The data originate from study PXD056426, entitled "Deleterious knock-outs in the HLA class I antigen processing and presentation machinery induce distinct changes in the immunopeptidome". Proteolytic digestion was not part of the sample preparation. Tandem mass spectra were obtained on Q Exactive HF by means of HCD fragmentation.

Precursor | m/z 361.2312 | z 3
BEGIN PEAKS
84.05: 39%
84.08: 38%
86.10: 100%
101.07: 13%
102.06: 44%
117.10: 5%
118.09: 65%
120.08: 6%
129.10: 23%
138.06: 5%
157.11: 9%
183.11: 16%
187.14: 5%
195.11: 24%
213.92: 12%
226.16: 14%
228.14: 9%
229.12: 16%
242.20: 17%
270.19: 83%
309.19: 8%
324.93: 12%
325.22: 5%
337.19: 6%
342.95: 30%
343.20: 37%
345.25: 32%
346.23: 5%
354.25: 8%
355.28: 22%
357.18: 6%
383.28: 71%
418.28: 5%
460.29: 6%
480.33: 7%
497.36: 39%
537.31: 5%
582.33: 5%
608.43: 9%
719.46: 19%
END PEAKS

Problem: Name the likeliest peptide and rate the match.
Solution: RLLPKVQEV
Certainty: secure, 99%

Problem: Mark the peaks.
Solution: immonium E-H2O = 84.05, immonium K-NH3 = 84.08, immonium L/I = 86.10, immonium Q = 101.07, immonium E = 102.06, y1 = 118.09, internal PK = 226.16, internal VQ = 228.14, y2-H2O = 229.12, a2 = 242.20, b2 = 270.19, internal PKV = 325.22, b6-H2O²⁺ = 345.25, b6²⁺ = 354.25, a3 = 355.28, y3-H2O = 357.18, b3 = 383.28, b7²⁺ = 418.28, b4 = 480.33, internal PKVQE = 582.33, b5 = 608.43

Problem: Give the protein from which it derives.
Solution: Suppressor APC domain-containing protein 2 (SAPCD2, Q86UD0), residues 290 to 298.

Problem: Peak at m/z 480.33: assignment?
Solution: The ion at m/z 480.33 is b4, corresponding to the first 4 residues (RLLP), charge 1+.